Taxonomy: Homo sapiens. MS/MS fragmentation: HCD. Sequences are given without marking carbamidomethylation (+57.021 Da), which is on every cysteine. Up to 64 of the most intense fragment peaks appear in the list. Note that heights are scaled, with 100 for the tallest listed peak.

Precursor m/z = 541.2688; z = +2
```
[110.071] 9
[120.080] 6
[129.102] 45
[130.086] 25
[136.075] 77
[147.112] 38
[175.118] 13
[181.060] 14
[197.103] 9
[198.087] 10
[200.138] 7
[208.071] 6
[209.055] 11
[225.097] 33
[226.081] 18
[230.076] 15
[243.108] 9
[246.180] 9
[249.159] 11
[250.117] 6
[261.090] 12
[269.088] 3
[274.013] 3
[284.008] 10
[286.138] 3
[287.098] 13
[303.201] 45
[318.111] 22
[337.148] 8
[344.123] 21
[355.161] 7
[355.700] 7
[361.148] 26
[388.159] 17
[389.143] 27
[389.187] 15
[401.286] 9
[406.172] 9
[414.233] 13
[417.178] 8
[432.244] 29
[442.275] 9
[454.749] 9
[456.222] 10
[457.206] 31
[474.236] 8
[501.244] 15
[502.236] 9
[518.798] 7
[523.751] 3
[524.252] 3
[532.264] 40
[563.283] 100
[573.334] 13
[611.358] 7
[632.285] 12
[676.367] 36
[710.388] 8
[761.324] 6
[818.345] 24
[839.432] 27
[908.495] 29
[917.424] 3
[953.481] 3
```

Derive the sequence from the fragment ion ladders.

The 2+ precursor ion, m/z 541.2688, has neutral mass 1080.523 Da.

y series, C-terminal residue first, counted from water plus a proton (19.018):
y1 147.112: +128.094 = K
y2 246.180: +99.068 = V
y3 303.201: +57.021 = G
y4 432.244: +129.043 = E
y5 563.283: +131.039 = M
y6 676.367: +113.084 = L/I
y7 839.432: +163.065 = Y
y8 953.481: +114.049 = N
MH+ - last y ion: 128.05 = Q

b series, N-terminal residue first, counted from a proton (1.007):
b2 243.108: +242.101 = a gap (could be N + Q, in either order)
b3 406.172: +163.064 = Y

Record: peptide QNYIMEGVK, matched; mass 1080.527 Da, calculated. Caveat: nothing in these steps tells L from I.

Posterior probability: 0.99
What each peak is:
m/z 147.112: y1
m/z 246.180: y2
m/z 303.201: y3
m/z 432.244: y4
m/z 563.283: y5
m/z 676.367: y6
m/z 839.432: y7
m/z 953.481: y8
m/z 243.108: b2
m/z 406.172: b3
m/z 129.102: y1-H2O
m/z 130.086: y1-NH3
m/z 414.233: y4-H2O
m/z 225.097: b2-H2O
m/z 226.081: b2-NH3
m/z 388.159: b3-H2O
m/z 389.143: b3-NH3
m/z 501.244: b4-H2O
m/z 632.285: b5-H2O
m/z 761.324: b6-H2O
m/z 818.345: b7-H2O
m/z 917.424: b8-H2O
m/z 532.264: precursor-H2O++
m/z 261.090: internal ME
m/z 286.138: internal EGV
m/z 318.111: internal MEG
m/z 417.178: internal MEGV
m/z 136.075: imm Y